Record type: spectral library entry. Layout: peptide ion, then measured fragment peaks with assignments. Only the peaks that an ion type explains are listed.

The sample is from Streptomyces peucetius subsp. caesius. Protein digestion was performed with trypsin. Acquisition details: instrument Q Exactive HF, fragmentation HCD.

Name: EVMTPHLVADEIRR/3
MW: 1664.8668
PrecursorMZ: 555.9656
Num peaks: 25
158.093 55 y1-NH3
175.119 775 y1
201.123 999 a2
211.107 88 b2-H2O
222.655 177 y3++
229.118 270 b2
287.176 128 y4++
342.148 110 b3-H2O
348.201 70 internal-PHL
429.744 111 y7++
486.288 212 y8++
550.286 70 parent-NH3+++
573.344 152 y4
594.831 74 y10-NH3++
603.342 894 y10++
633.335 47 internal-PHLVAD
653.863 126 y11++
710.380 69 y12-H2O++
710.872 50 y12-NH3++
719.389 369 y12++
742.391 62 y6-NH3
759.406 58 y6
841.455 102 y7-NH3
858.473 99 y7
954.531 71 y8-NH3
Confidence: 99%

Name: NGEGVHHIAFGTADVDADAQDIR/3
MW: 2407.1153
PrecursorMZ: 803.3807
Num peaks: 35
172.070 113 b2
173.091 54 internal-TA
175.119 523 y1
187.072 153 internal-GE
187.108 131 internal-DV-CO
215.102 72 internal-DV
288.203 999 y2
301.114 129 b3
315.129 53 internal-DAQ
341.106 51 b4-NH3
358.129 70 b4
422.699 90 b8++
458.227 147 b9++
531.279 98 y4
531.750 60 b10++
560.263 125 b11++
594.256 106 b6
601.789 205 b12-H2O++
602.327 533 y5
610.797 53 b12++
694.816 73 b14-H2O++
695.305 96 b14-NH3++
703.830 235 b14++
714.287 55 b7-NH3
717.355 304 y6
731.320 279 b7
788.391 525 y7
827.366 78 b8-NH3
844.408 229 b8
903.418 923 y8
915.447 338 b9
1002.487 318 y9
1117.514 398 y10
1188.556 202 y11
1289.574 61 y12
Confidence: 99%

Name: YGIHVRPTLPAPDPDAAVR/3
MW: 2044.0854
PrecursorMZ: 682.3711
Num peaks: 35
141.103 107 internal-PA-CO
158.093 31 y1-NH3
169.097 90 internal-PA
175.119 196 y1
185.092 112 internal-PD-CO
187.072 28 internal-DA
213.087 174 internal-PD
221.091 48 b2
251.150 49 internal-IH
257.161 28 y2-NH3
284.126 39 internal-APD
314.675 102 y6++
345.226 30 y3
355.159 33 internal-PDAA
416.262 343 y4
420.714 84 y8++
443.241 32 a4
462.754 46 b8++
471.236 52 b4
519.295 92 b9++
531.295 33 y5
567.827 74 b10++
603.347 45 b11++
603.844 47 b11++ iso1
628.342 999 y6
726.414 33 b6
743.373 83 y7
840.422 283 y8
856.463 74 y16++
906.493 29 b8-H2O
911.456 68 y9
1008.510 87 y10
1037.589 160 b9
1177.688 126 a11
1205.685 125 b11
Confidence: 99%

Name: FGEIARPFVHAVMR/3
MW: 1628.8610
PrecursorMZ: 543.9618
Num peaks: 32
120.081 999 Imm-F
157.109 17 y1-H2O
158.093 23 y1-NH3
159.077 24 internal-GE-CO
175.119 206 y1
177.102 69 a2
187.071 63 internal-GE
205.097 140 b2
209.104 22 internal-HA
245.129 19 internal-PF
289.132 35 y2-NH3
300.155 24 internal-GEI
306.159 32 y2
307.166 94 y5++
334.138 81 b3
405.229 70 y3
476.266 168 y4
478.757 34 y8++
548.295 34 y9-NH3++
592.330 172 y10++
613.324 70 y5
648.874 149 y11++
674.366 24 b6
713.395 181 y12++
732.901 24 y13-H2O++
733.395 59 y13-NH3++
741.904 551 y13++
890.484 22 a8
918.478 61 b8
956.514 137 y8
989.551 62 a9
1017.547 72 b9
Confidence: 99%

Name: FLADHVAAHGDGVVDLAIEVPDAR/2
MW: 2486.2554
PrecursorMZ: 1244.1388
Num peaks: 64
175.119 128 y1
209.140 36 internal-HV-CO
229.130 39 y2-NH3
233.165 27 a2
237.134 61 internal-HV
246.156 999 y2
253.093 35 internal-DH
261.159 23 b2
324.130 47 internal-ADH
352.163 24 internal-DHV
361.183 25 y3
379.211 33 internal-HVAA
423.197 60 internal-ADHV
437.216 22 internal-LADH
441.210 57 y4-NH3
458.237 319 y4
556.290 155 a5
557.304 334 y5
584.283 272 b5
655.356 172 a6
665.341 31 b6-H2O
683.351 367 b6
686.347 128 y6
726.381 59 y14-NH3++
736.377 32 b7-H2O
754.389 236 b7
797.433 48 a8
799.434 87 y7
807.412 22 b8-H2O
825.427 279 b8
870.469 97 y8
934.488 89 a9
944.475 21 b9-H2O
952.491 26 y19++
962.487 173 b9
983.554 409 y9
1019.504 35 b10
1021.025 130 y20++
1078.551 23 y21++
1098.583 86 y10
1114.058 37 y22++
1134.530 150 b11
1191.557 21 b12
1197.649 100 y11
1235.143 69 parent-H2O++
1235.629 98 parent-NH3++
1290.626 59 b13
1353.737 318 y13
1389.687 38 b14
1468.766 57 y14
1504.720 151 b15
1525.788 334 y15
1617.795 41 b16
1662.847 374 y16
1688.853 54 b17
1733.885 232 y17
1786.897 27 y18-H2O
1787.876 22 y18-NH3
1801.920 59 b18
1804.928 390 y18
1903.995 68 y19
1930.985 103 b19
2030.040 89 b20
2242.095 130 b22
Confidence: 99%

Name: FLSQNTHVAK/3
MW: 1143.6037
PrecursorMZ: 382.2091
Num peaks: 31
84.045 29 Imm-Q-NH3
84.081 87 Imm-K-NH3
86.097 270 Imm-L/I
87.056 11 Imm-N
101.071 13 Imm-Q
110.072 79 Imm-H
120.081 999 Imm-F
129.102 108 y1-H2O
130.086 57 y1-NH3
147.113 79 y1
201.123 25 y2-NH3
209.140 15 internal-HV-CO
216.098 76 internal-SQ
218.150 74 y2
233.165 200 a2
237.135 30 internal-HV
239.113 16 internal-TH
261.159 15 b2
317.218 35 y3
338.182 22 internal-THV
353.157 40 internal-NTH
390.211 31 y7-H2O++
390.706 54 y7-NH3++
442.735 30 y8++
452.226 36 internal-NTHV
454.280 36 y4
555.325 29 y5
652.342 16 y6-NH3
669.367 88 y6
780.399 21 y7-NH3
884.460 14 y8
Confidence: 99%